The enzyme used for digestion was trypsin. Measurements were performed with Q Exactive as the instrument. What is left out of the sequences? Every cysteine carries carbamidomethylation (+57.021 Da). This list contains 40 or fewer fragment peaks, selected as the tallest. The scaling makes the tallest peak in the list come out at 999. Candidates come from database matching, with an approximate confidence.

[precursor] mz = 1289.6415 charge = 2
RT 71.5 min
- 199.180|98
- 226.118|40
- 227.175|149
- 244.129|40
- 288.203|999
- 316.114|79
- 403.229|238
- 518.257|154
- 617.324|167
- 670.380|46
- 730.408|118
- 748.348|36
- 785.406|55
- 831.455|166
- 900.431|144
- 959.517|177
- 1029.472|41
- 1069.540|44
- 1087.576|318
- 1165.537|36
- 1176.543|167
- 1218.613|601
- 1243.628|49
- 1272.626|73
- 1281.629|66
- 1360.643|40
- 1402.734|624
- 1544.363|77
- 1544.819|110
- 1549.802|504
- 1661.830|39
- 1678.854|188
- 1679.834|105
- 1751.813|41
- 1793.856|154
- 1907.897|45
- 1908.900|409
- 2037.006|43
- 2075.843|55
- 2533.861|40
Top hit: LLAEDKDDEFIAMQQTIVDDIR
Probability: 99%
Modifications: none
Matched intensity: 88%
Bonds covered: 16 of 21
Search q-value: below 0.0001
Marked peaks:
| m/z | ion |
|---|---|
| 288.203 | y2 |
| 403.229 | y3 |
| 518.257 | y4 |
| 617.324 | y5 |
| 730.408 | y6 |
| 831.455 | y7 |
| 959.517 | y8 |
| 1087.576 | y9 |
| 1218.613 | y10 |
| 1402.734 | y12 |
| 1549.802 | y13 |
| 1678.854 | y14 |
| 1793.856 | y15 |
| 1908.900 | y16 |
| 2037.006 | y17 |
| 227.175 | b2 |
| 670.380 | b6 |
| 785.406 | b7 |
| 900.431 | b8 |
| 1029.472 | b9 |
| 1176.543 | b10 |
| 1272.626 | y11-NH3 |
| 1661.830 | y14-NH3 |
| 199.180 | a2 |
| 244.129 | internal-DK |
| 316.114 | internal-AED |